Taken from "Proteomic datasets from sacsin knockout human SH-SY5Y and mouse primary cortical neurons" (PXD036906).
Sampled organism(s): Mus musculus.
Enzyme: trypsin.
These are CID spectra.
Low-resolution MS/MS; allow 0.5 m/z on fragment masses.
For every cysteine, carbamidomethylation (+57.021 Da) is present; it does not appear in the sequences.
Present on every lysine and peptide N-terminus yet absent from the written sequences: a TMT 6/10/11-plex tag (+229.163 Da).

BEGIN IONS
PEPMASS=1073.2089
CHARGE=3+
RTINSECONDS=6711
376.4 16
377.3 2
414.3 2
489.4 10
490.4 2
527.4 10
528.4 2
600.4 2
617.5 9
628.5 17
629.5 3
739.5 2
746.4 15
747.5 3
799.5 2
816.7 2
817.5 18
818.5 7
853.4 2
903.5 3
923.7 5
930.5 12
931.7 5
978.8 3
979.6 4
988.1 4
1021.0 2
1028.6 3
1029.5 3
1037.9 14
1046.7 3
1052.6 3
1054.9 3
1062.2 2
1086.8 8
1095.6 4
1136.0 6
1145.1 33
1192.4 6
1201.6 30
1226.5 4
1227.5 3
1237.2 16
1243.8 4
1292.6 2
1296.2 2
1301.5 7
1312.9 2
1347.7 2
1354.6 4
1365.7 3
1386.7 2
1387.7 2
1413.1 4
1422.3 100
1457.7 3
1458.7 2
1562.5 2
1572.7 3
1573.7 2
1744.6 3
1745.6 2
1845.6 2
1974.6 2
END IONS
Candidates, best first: {"ALLTPQDEECADGDTEVDVIAEQLK": "99%"}
Modifications: only the fixed ones
Matched intensity: 40%
Bonds covered: 16 of 24
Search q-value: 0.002
From protein: DmX-like protein 2 (Dmxl2, Q8BPN8)
Stretches of unproven order: A1-L2, P5-E9, G13-T15, D18-V19
Fragment ions:
mz,ion
376.4,y1
377.3,y1 iso1
414.3,b2
489.4,y2
490.4,y2 iso1
527.4,b3
528.4,b3 iso1
617.5,y3
628.5,b4
629.5,b4 iso1
746.4,y4
747.5,y4 iso1
799.5,y5-H2O
817.5,y5
818.5,y5 iso1
923.7,b15²⁺
930.5,y6
931.7,y6 iso1
1028.6,b17-H2O²⁺
1037.9,b17²⁺
1226.5,b9
1227.5,b9 iso1
1243.8,y9
1386.7,b10
1387.7,b10 iso1
1457.7,b11
1458.7,b11 iso1
1572.7,b12
1573.7,b12 iso1